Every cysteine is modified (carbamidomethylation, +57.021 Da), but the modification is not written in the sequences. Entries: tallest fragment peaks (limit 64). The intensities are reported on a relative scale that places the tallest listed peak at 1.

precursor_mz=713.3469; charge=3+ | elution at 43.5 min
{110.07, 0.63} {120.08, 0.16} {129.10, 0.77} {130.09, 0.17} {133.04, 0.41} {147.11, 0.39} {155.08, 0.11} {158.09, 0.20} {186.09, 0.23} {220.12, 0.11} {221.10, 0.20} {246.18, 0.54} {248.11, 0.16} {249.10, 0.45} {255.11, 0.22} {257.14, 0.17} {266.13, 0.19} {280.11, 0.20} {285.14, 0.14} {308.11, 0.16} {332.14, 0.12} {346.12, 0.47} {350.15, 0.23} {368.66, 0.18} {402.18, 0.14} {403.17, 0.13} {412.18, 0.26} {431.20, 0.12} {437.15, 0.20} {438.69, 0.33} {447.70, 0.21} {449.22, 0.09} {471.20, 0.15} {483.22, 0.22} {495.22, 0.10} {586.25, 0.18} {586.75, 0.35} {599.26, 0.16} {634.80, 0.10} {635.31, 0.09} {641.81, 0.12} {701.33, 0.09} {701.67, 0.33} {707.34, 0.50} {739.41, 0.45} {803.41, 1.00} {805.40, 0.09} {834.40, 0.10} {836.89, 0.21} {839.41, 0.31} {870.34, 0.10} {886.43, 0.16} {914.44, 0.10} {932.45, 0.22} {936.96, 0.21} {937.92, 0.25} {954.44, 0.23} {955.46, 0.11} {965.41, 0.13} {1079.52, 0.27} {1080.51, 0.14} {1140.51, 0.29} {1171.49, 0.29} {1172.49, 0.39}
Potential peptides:
* QHTVTTTTKGEN[+0.9840]FTETDVK: 98%
Theoretical neutral mass: 2137.0175 Da; Error: +0.6 ppm; Backbone bonds with an ion: 9 of 18; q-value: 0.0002; Protein match: Major prion protein (PRNP, P04156); Species: Homo sapiens; Observed mass: 2137.019 Da
Fragment assignments: 129.10 y1-18 | 110.07 imm H | 246.18 y2 | 707.34 prec-18^3+ | 249.10 b2-17 | 147.11 y1 | 839.41 y7 | 1140.51 y10 | 937.92 b17-18^2+ | 954.44 y8 | 350.15 b3-17 | 936.96 y17^2+ | 836.89 y15^2+ | 266.13 b2 | 130.09 y1-17 | 248.11 b2-18 | 120.08 imm F | 886.43 y16^2+ | 641.81 b12-17^2+ | 634.80 y11^2+ | 449.22 b4-17

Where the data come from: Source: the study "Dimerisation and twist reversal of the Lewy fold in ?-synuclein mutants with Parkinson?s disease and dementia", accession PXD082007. This one is from Homo sapiens. Recorded for this sample: material: brain; extract: sarkosyl-insoluble fraction; method: label-free LC-MS/MS, Q Exactive Plus. Enzyme: trypsin. The spectra were recorded with HCD fragmentation.